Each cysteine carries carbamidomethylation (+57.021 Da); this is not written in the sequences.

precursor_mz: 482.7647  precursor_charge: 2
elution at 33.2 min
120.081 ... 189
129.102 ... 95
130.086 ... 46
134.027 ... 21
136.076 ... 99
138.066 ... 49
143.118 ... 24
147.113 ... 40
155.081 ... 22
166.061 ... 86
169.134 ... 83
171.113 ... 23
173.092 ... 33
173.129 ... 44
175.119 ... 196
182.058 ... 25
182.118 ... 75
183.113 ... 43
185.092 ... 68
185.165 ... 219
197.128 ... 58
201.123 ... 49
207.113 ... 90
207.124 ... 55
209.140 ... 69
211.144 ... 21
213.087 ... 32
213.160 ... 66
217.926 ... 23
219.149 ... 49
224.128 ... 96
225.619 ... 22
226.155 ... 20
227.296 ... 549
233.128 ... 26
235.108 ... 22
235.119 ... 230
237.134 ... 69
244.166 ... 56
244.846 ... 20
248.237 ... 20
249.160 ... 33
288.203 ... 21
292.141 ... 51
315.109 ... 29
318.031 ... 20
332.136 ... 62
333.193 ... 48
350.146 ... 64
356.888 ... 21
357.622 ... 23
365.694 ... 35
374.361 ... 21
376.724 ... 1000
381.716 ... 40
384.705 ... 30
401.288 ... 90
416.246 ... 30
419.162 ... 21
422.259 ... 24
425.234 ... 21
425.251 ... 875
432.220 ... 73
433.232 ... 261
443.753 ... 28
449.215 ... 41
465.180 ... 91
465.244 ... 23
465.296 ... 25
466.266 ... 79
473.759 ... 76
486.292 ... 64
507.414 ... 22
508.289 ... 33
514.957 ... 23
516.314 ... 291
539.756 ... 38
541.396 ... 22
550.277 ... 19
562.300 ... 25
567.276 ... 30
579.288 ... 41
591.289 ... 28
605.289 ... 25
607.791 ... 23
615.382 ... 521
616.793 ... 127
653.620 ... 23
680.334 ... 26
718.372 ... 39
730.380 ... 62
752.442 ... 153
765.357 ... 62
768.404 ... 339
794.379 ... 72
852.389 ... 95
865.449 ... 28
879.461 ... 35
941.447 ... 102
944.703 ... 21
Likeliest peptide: DPHVDIIR, probability 99%
Modifications: none
Formula: C42H69N13O13
Precursor error: +1.1 ppm
Explained intensity: 46%
Bonds covered: 7 of 7
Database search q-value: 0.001
From protein: Transmembrane protein 43 (TMEM43, Q9BTV4)
Protein positions: 213-220
Organism: Homo sapiens
Cleavage: one end was not made by the enzyme
Residues whose order the peaks leave open: none
Peak identities:
175.119 y1
288.203 y2
401.288 y3
516.314 y4
615.382 y5
752.442 y6
376.724 y6++
425.251 y7++
213.087 b2
350.146 b3
449.215 b4
416.246 y7-H2O++
332.136 b3-H2O
185.092 a2
473.759 precursor-H2O++
207.124 PH-CO internal
209.140 HV-CO internal
235.119 PH internal
237.134 HV internal
465.244 HVDI internal
562.300 PHVDI internal

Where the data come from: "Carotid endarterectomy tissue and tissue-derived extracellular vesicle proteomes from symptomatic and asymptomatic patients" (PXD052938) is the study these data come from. Sample origin: Homo sapiens. Digestion was done with trypsin. MS2 spectra: HCD, acquired on Orbitrap Exploris 480.